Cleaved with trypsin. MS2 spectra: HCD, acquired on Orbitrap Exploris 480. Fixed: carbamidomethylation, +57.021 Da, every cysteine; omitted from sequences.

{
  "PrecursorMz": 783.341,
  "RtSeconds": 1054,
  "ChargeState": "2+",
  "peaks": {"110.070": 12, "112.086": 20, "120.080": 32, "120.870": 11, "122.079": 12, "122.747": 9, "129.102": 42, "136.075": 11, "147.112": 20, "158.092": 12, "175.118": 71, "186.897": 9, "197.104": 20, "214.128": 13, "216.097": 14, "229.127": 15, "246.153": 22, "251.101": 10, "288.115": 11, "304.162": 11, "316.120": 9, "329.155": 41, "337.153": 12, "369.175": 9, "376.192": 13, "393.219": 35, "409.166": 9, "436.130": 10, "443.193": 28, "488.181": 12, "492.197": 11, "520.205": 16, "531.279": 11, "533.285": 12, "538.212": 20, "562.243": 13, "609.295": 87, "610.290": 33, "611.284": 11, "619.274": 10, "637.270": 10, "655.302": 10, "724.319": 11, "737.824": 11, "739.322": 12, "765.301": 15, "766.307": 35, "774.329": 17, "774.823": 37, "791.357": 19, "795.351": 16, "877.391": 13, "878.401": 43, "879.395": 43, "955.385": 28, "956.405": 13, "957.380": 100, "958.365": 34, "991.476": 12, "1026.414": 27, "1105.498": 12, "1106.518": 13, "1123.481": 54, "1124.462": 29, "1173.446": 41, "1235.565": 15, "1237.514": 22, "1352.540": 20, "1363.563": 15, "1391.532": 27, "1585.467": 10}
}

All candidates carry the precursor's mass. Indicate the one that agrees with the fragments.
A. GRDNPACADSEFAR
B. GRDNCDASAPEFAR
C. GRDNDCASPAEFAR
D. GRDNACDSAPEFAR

Option A: GRDNPACADSEFAR. Totals of matched b and y ions: 19 for A, 12 for B, 12 for C and 12 for D.

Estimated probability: 0.99
Explained peaks:
112.086 imm R-NH3
120.080 imm F
158.092 y1-NH3
175.118 y1
197.104 b2-NH3
214.128 b2
229.127 y2-NH3
246.153 y2
329.155 b3
376.192 y3-NH3
393.219 y3
443.193 b4
562.243 y10++
609.295 y5
611.284 b6
619.274 y11++
724.319 y6
774.329 parent-H2O++
774.823 parent-NH3++
795.351 y7
955.385 y8
957.380 b9
1026.414 y9
1123.481 y10
1173.446 b11
1237.514 y11
1352.540 y12
1363.563 a13
1391.532 b13